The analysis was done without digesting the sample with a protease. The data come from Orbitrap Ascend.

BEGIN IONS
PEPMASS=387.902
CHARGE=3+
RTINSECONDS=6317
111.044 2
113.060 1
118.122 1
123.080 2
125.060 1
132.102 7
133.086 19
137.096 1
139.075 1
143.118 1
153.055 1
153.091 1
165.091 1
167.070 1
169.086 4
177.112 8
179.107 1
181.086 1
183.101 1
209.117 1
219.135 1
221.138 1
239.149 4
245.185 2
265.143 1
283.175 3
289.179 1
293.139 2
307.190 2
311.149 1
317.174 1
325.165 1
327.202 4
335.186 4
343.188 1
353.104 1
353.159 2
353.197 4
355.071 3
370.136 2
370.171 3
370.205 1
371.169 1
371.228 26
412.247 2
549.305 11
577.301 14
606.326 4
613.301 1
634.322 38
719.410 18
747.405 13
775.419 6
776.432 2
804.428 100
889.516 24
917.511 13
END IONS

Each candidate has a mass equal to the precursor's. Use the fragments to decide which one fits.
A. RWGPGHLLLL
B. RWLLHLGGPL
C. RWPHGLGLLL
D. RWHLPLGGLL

C, that is, RWPHGLGLLL. Totals of matched b and y ions: 5 for A, 2 for B, 8 for C and 4 for D.

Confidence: high
Interpreted peaks:
y1: 132.102
y2: 245.185
b2: 343.188
a3: 412.247
a4: 549.305
b4: 577.301
a5: 606.326
b5: 634.322
a6: 719.410
b6: 747.405
a7: 776.432
b7: 804.428
a8: 889.516
b8: 917.511